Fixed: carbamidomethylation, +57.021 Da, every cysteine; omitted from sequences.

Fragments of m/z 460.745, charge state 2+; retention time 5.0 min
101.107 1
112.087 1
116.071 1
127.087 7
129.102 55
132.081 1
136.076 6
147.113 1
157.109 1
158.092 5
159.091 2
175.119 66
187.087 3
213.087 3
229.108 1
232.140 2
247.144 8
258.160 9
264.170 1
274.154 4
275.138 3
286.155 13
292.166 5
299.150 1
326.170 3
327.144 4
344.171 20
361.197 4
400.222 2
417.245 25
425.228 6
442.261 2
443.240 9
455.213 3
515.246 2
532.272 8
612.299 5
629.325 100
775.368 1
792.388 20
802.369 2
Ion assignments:
| m/z | ion |
|---|---|
| 175.119 | y1 +R |
| 417.245 | y3 +LE |
| 532.272 | y4 +D |
| 629.325 | y5 +P |
| 792.388 | y6 +Y |
| 292.166 | b2 +KY |
| 157.109 | y1-H2O |
| 158.092 | y1-NH3 |
| 400.222 | y3-NH3 |
| 515.246 | y4-NH3 |
| 612.299 | y5-NH3 |
| 775.368 | y6-NH3 |
| 274.154 | b2-H2O |
| 275.138 | b2-NH3 |
| 101.107 | a1 |
| 264.170 | a2 |
| 213.087 | internal-PD |
| 326.170 | internal-PDL |
| 455.213 | internal-PDLE |
| 112.087 | imm. R-NH3 |
| 136.076 | imm. Y |
Likeliest peptide: KYPDLER
Chance of being right: 0.99
Alternative assignments: none in contention
Mods: none
Calculated mass: 919.4763 Da
Intensity explained: 64%
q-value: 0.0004
Measured neutral mass: 919.475 Da

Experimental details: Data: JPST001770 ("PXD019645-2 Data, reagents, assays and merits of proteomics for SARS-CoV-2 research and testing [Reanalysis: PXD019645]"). Protein cleavage by trypsin. Acquired on Orbitrap Fusion Lumos.